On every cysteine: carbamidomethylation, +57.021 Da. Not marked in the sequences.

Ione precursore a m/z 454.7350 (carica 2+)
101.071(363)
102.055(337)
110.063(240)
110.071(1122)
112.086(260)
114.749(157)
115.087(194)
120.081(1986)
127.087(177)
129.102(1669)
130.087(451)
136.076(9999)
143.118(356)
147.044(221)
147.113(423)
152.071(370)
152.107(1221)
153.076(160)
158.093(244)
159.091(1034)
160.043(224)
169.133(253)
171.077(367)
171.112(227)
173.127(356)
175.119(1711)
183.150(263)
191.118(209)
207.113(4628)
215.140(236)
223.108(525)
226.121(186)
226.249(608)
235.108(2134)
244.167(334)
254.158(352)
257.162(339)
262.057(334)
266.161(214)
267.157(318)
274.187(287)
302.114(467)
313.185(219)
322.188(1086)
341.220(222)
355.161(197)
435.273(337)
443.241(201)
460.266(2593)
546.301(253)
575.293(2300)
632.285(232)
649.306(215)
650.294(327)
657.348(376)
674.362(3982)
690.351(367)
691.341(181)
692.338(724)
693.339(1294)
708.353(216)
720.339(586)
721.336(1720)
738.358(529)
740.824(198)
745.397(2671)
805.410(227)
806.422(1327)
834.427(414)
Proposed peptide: YAVDWVR 0.99
Chemical formula: C43H61N11O11; Calculated monoisotopic mass: 907.4552 Da; Matched intensity: 57%; Measured neutral mass: 907.455 Da; Order taken from the database: none
Peak labels: [(112.086, "imm(R-NH3)"), (136.076, "imm(Y)"), (143.118, "int(AV-CO)"), (158.093, "y1-NH3+"), (159.091, "imm(W)"), (171.112, "int(AV)"), (175.119, "y1+"), (207.113, "a2+"), (235.108, "b2+"), (257.162, "y2-NH3+"), (274.187, "y2+"), (302.114, "int(DW)"), (443.241, "y3-NH3+"), (460.266, "y3+"), (575.293, "y4+"), (674.362, "y5+"), (745.397, "y6+")]

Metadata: Digestion enzyme: trypsin. Instrument: Orbitrap Exploris 480.